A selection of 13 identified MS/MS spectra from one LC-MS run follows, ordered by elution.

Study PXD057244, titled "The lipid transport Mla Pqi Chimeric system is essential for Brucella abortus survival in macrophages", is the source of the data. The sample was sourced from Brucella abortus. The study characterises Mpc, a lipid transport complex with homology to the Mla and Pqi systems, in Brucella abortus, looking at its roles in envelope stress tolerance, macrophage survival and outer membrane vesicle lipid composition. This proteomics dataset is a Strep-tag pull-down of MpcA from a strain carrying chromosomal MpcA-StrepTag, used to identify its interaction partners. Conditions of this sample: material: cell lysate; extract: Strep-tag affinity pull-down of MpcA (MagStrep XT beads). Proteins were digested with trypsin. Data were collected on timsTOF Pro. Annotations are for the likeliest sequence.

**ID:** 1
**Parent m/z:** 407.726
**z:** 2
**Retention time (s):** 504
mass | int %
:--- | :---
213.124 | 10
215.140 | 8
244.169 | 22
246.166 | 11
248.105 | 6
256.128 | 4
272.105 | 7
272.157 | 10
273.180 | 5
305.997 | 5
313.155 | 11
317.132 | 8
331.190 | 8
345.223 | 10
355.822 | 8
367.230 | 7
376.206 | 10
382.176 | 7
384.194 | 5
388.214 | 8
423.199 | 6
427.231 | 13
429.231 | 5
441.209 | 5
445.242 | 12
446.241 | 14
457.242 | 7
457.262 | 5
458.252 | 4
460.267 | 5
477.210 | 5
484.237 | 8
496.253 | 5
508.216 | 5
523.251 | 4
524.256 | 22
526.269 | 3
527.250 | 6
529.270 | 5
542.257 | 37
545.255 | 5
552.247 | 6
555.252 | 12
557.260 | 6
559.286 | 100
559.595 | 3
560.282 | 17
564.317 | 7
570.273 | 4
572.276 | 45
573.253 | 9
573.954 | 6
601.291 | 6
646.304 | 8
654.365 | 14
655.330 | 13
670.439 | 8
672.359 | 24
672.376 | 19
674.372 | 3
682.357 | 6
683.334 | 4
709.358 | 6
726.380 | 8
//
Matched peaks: 244.17 y2 | 388.21 y4 | 445.24 y5 | 559.29 y6 | 672.38 y7 | 427.23 b5 | 542.26 y6-NH3 | 654.37 y7-H2O | 655.33 y7-NH3 | 726.38 y8-NH3
ID: AALNGGSPK 0.99
Modified residues: none; Chemical formula: C34H59N11O12; Calculated monoisotopic mass: 813.4345 Da

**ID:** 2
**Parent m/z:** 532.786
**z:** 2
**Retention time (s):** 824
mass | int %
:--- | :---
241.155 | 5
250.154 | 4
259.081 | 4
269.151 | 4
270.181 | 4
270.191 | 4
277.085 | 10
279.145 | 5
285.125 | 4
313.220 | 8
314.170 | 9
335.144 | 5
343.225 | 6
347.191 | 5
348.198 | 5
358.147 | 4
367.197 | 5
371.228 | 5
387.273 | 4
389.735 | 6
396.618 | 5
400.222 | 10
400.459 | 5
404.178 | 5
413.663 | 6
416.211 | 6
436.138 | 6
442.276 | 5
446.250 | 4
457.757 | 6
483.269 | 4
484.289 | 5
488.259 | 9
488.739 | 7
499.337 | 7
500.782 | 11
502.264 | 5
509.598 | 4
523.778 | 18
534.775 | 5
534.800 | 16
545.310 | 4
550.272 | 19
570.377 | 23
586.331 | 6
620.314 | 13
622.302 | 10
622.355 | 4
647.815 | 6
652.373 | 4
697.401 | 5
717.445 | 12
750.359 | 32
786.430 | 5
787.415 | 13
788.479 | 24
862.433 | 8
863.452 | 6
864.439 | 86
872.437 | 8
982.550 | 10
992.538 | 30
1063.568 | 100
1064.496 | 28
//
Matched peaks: 499.34 y4 | 570.38 y5 | 717.45 y6 | 788.48 y7 | 277.09 b2 | 500.78 p-CH4SO^2 | 523.78 p-H2O^2
ID: EM(ox)AFARPVK 0.90
Modified residues: oxidation on M2; Chemical formula: C47H77N13O13S; Calculated monoisotopic mass: 1063.5485 Da

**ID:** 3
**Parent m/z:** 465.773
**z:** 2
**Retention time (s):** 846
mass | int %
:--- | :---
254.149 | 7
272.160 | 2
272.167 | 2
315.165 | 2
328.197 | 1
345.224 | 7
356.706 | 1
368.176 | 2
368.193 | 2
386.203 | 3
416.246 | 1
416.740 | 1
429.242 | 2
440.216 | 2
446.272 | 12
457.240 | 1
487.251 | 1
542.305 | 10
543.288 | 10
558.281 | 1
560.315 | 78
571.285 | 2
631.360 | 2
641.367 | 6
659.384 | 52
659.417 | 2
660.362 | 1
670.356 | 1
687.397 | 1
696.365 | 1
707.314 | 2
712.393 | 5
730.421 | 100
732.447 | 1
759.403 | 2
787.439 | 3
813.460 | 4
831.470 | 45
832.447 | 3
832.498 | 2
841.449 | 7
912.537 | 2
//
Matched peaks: 345.22 y3 | 446.27 y4 | 560.32 y5 | 659.38 y6 | 730.42 y7 | 831.47 y8 | 272.16 b3 | 328.20 y3-NH3 | 429.24 y4-NH3 | 542.31 y5-H2O | 543.29 y5-NH3 | 641.37 y6-H2O | 356.71 y7-H2O^2 | 813.46 y8-H2O | 254.15 b3-H2O | 315.17 internal VNT | 386.20 internal TAVN
ID: VTAVNTAVR 0.99
Modified residues: none; Chemical formula: C39H71N13O13; Calculated monoisotopic mass: 929.5294 Da

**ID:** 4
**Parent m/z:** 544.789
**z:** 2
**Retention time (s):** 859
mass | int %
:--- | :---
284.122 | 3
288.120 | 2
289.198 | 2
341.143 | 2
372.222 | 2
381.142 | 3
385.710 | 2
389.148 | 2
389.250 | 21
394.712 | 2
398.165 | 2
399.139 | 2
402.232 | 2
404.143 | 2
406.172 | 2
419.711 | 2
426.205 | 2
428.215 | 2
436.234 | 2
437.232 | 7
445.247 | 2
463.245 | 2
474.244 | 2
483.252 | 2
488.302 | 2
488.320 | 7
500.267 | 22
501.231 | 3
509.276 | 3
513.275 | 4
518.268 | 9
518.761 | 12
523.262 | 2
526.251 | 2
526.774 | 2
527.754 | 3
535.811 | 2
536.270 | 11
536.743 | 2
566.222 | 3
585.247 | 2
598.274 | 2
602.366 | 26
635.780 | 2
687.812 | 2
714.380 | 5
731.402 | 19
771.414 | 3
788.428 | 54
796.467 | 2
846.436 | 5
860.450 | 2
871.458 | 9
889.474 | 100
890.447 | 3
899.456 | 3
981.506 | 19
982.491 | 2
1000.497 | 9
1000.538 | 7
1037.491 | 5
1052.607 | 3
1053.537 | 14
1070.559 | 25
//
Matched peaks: 389.25 y3 | 488.32 y4 | 602.37 y5 | 731.40 y6 | 788.43 y7 | 394.71 y7^2 | 889.47 y8 | 445.25 y8^2 | 509.28 y9^2 | 372.22 y3-NH3 | 714.38 y6-NH3 | 771.41 y7-NH3 | 385.71 y7-H2O^2 | 871.46 y8-H2O | 436.23 y8-H2O^2 | 1000.50 y9-NH3 | 500.27 y9-H2O^2 | 284.12 b3-NH3 | 341.14 b4-NH3 | 536.27 p-NH3^2 | 288.12 internal TGE
ID: AQTGENVTIR 0.99
Modified residues: none; Chemical formula: C44H77N15O17; Calculated monoisotopic mass: 1087.5622 Da

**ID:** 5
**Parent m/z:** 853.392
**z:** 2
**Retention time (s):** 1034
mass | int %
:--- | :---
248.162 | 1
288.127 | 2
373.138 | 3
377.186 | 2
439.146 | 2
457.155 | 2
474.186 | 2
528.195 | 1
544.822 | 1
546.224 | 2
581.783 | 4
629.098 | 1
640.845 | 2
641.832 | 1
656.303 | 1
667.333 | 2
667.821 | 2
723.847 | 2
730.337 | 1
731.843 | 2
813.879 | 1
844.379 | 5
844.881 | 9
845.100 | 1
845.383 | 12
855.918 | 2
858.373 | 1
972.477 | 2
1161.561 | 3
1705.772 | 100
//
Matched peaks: 248.16 y2 | 1161.56 y10 | 667.33 y12^2 | 731.84 y13^2 | 373.14 b3 | 474.19 b4 | 457.16 b4-NH3 | 528.20 b5-NH3 | 844.38 p-H2O^2 | 844.88 p-NH3^2 | 1705.77 p | 845.38 p-NH3^2 M+1
ID: QDETAPDVMRGEETK 0.90
Modified residues: none; Chemical formula: C68H112N20O29S; Calculated monoisotopic mass: 1704.7625 Da

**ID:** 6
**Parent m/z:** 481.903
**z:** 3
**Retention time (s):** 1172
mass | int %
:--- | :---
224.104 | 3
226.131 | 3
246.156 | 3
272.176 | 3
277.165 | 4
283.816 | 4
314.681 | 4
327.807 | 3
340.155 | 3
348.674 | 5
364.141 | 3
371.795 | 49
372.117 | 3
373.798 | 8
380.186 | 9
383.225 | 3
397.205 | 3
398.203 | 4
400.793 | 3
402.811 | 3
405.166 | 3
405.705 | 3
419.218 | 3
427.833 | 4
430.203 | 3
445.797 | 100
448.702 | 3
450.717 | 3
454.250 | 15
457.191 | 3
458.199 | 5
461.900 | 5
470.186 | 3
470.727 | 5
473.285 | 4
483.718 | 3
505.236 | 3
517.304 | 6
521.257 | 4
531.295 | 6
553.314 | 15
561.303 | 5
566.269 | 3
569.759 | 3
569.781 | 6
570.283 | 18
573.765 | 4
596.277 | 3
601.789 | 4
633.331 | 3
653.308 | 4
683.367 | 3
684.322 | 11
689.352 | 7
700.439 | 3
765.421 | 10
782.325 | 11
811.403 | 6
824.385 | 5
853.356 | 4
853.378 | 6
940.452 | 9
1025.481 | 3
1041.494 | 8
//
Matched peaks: 246.16 y2 | 454.25 y4 | 553.31 y5 | 277.17 y5^2 | 811.40 y7 | 940.45 y8 | 470.73 y8^2 | 1041.49 y9 | 521.26 y9^2 | 569.78 y10^2 | 380.19 y10^3 | 397.21 y7-H2O^2
ID: AFSPTEEEVAHAR 0.99
Modified residues: none; Chemical formula: C62H94N18O22; Calculated monoisotopic mass: 1442.6790 Da

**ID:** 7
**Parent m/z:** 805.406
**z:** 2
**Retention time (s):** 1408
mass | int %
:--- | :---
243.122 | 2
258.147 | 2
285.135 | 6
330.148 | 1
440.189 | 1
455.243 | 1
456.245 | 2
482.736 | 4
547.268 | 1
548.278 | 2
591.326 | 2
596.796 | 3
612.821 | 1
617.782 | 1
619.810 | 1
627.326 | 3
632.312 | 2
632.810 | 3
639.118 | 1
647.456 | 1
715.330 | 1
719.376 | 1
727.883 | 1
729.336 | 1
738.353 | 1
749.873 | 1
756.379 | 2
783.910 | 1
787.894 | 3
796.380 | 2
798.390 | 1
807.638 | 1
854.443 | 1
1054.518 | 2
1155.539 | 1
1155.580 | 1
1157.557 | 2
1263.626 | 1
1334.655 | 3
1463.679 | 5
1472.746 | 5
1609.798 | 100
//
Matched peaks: 547.27 y5 | 854.44 y8 | 1054.52 y10 | 1155.58 y11 | 1472.75 y14 | 285.14 b2 | 455.24 b4 | 627.33 b6 | 756.38 b7 | 482.74 b9^2 | 596.80 b11^2 | 1263.63 b12 | 632.31 b12^2 | 1334.66 b13 | 1463.68 b14 | 258.15 y2-H2O | 738.35 b7-H2O | 1609.80 p
ID: HFGITAEHAVEAAEK 0.99
Modified residues: none; Chemical formula: C71H108N20O23; Calculated monoisotopic mass: 1608.7896 Da

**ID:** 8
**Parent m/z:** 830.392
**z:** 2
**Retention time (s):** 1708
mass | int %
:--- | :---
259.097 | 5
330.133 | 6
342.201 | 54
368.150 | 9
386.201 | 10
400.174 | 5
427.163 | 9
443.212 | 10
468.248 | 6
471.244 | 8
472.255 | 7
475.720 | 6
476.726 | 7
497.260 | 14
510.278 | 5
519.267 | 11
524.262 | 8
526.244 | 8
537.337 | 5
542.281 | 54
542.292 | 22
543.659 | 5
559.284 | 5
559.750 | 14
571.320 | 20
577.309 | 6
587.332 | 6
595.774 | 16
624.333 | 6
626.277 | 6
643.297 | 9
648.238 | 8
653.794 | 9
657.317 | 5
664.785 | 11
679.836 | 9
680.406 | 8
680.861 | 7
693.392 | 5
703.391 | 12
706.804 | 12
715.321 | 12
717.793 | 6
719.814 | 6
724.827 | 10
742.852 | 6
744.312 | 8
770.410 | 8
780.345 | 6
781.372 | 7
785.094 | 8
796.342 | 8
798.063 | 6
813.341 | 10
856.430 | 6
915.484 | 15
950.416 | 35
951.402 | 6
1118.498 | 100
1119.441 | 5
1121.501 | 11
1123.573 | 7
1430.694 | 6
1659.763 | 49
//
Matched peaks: 796.34 y6 | 950.42 y8 | 1118.50 y10 | 559.75 y10^2 | 342.20 b3 | 471.24 b4 | 542.28 b5 | 524.26 b5-H2O | 1659.76 p | 443.21 internal IEEA
ID: VIEEAPAPGMTEEMR 0.90
Modified residues: none; Chemical formula: C69H114N18O25S2; Calculated monoisotopic mass: 1658.7644 Da

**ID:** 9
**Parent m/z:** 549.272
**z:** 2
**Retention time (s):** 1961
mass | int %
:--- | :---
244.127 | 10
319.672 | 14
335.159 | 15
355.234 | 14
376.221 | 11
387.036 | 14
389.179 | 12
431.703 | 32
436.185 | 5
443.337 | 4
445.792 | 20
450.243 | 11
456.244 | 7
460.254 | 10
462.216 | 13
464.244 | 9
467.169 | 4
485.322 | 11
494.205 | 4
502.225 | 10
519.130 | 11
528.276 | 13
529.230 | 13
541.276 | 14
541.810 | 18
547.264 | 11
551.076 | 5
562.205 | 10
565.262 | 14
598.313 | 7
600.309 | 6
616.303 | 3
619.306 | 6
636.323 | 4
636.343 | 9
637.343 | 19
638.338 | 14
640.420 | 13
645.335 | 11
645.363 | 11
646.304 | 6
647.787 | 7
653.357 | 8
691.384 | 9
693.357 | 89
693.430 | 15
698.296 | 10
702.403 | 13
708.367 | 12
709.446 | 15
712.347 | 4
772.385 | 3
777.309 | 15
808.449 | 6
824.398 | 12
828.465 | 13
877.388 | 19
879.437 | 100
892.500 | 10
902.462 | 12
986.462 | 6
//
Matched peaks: 376.22 y4 | 636.34 y6 | 693.36 y7 | 879.44 y8 | 462.22 b4 | 619.31 y6-NH3 | 431.70 y8-NH3^2
ID: AFWGPYAASK 0.90
Modified residues: none; Chemical formula: C54H72N12O13; Calculated monoisotopic mass: 1096.5342 Da

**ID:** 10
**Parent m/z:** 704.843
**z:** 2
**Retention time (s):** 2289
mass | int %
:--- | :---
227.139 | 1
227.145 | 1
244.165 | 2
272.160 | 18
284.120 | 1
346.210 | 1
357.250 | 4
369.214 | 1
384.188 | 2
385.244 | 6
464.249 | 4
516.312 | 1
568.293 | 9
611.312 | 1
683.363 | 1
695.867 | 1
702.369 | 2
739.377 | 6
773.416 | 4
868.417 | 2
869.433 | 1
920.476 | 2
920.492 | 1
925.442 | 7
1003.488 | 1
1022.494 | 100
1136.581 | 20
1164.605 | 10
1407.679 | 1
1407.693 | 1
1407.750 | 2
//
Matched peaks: 346.21 y3 | 516.31 y5 | 702.37 y7 | 773.42 y8 | 920.48 y9 | 1164.61 y11
ID: EDPFFADAVAQAK 0.90
Modified residues: none; Chemical formula: C64H93N15O21; Calculated monoisotopic mass: 1407.6670 Da
Another precursor seems to contribute: TGILPGEGAFYGPK/2 at m/z 703.87, with 244.17 y2 | 272.16 b3 | 385.24 b4 | 464.25 y4 | 739.38 y7 | 868.42 y8 | 925.44 y9 | 1022.49 y10

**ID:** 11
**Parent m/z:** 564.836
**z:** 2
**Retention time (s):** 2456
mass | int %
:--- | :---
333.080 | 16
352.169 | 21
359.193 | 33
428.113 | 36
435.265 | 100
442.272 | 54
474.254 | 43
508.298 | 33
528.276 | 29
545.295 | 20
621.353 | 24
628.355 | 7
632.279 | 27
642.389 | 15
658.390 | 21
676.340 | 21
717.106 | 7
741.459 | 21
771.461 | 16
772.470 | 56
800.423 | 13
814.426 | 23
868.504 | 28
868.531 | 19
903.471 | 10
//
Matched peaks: 474.25 y4 | 545.30 y5 | 658.39 y6 | 771.46 y7 | 868.50 y8 | 508.30 y9^2 | 359.19 y3-H2O | 528.28 y5-NH3
ID: LFPILAPETK 0.99
Modified residues: none; Chemical formula: C55H89N11O14; Calculated monoisotopic mass: 1127.6590 Da

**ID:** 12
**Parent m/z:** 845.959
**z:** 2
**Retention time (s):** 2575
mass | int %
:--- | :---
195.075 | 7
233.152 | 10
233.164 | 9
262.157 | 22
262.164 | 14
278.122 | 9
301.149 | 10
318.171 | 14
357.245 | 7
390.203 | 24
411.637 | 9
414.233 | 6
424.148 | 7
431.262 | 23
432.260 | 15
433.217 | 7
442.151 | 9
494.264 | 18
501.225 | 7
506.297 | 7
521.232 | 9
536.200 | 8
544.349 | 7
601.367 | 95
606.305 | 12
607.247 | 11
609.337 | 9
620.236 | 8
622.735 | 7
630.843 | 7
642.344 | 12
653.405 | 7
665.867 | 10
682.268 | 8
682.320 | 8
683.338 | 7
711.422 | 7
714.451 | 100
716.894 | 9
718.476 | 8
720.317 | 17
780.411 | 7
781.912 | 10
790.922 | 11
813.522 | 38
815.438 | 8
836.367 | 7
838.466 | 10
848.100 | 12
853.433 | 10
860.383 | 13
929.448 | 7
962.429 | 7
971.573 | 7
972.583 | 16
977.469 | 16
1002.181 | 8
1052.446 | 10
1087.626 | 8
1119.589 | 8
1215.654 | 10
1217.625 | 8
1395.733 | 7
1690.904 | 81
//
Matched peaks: 318.17 y3 | 431.26 y4 | 544.35 y5 | 601.37 y6 | 714.45 y7 | 813.52 y8 | 971.57 y10 | 390.20 b3 | 720.32 b6 | 977.47 b9 | 301.15 y3-NH3 | 414.23 y4-NH3 | 642.34 y13-H2O^2 | 780.41 y15-H2O^2 | 860.38 b8-H2O | 233.16 a2 | 1690.90 p
ID: IFESQDSAVLGILNGK 0.99
Modified residues: none; Chemical formula: C75H123N19O25; Calculated monoisotopic mass: 1689.8938 Da

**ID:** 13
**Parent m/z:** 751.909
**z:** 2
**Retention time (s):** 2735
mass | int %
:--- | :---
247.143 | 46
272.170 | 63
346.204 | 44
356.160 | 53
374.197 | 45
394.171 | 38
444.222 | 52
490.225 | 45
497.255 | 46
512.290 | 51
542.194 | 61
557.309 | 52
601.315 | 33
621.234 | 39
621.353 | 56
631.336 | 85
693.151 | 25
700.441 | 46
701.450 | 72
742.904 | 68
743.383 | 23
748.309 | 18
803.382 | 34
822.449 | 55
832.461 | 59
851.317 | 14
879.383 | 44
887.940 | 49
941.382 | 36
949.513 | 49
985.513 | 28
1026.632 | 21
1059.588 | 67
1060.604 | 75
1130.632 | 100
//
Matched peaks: 346.20 y4 | 700.44 y8 | 1059.59 y11 | 1130.63 y12 | 631.34 y13^2 | 444.22 b4 | 557.31 b5 | 803.38 b7 | 356.16 b3-NH3 | 742.90 p-H2O^2 | 743.38 p-NH3^2
ID: QLMALDMGALIAGAK 0.90
Modified residues: none; Chemical formula: C65H115N17O19S2; Calculated monoisotopic mass: 1501.7997 Da